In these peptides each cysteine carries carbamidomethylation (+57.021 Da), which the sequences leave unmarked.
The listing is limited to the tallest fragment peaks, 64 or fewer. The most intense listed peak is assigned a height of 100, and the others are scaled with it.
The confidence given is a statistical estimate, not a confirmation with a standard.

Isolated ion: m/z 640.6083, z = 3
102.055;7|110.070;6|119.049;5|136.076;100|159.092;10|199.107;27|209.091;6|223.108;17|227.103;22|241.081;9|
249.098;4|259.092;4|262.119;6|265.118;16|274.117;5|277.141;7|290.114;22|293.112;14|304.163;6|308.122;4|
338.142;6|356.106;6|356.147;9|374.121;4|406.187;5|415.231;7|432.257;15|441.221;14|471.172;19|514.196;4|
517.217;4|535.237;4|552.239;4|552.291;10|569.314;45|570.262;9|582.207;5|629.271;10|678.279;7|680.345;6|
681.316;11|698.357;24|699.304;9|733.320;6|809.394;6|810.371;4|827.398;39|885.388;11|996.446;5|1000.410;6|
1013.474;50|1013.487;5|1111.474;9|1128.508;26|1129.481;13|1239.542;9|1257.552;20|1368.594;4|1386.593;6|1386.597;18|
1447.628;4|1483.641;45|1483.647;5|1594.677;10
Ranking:
1) GSYEPEEDWEEHREK 99%
PTMs: none
Chemical formula: C82H114N22O32
Calculated monoisotopic mass: 1918.7969 Da
Mass error: +3.2 ppm
Bond coverage: 10 of 14
Source protein: Aquaporin-2 (AQP2, A0A5F9DQC4)
Taxon: Oryctolagus cuniculus
Residues whose order the peaks leave open: G1-Y3, R13-K15
Peak assignments: {"immonium Y": 136.076, "y7": 1013.474, "y4": 569.314, "y6": 827.398, "internal-EP-CO": 199.107, "y8": 1128.508, "y5": 698.357, "internal-EP": 227.103, "b3-H2O": 290.114, "y9": 1257.552, "internal-PEED": 471.172, "internal-YE-CO": 265.118, "y3": 432.257, "internal-YE": 293.112, "y9^2": 629.271, "y12-H2O": 1594.677, "y4-NH3": 552.291, "immonium W": 159.092, "y9-H2O": 1239.542, "y8-NH3": 1111.474, "internal-EPE": 356.147, "internal-EE-H2O": 241.081, "y3-NH3": 415.231, "immonium E": 102.055, "internal-EP-H2O": 209.091, "y6-H2O": 809.394, "y10": 1386.593, "immonium H": 110.070, "internal-EED-H2O": 356.106, "y5-H2O": 680.345, "y11-H2O^2": 733.320, "y7-NH3": 996.446, "y11": 1483.647, "y6-NH3": 810.371, "internal-EE": 259.092, "internal-EED": 374.121, "y10-H2O": 1368.594, "b3": 308.122}

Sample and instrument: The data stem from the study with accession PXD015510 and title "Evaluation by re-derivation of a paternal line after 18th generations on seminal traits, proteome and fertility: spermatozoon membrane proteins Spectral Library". Sampled organism(s): Oryctolagus cuniculus cuniculus. Sample details: strain: paternal line R; material: spermatozoa. Proteolysis: trypsin. The peptides were measured on TripleTOF 5600.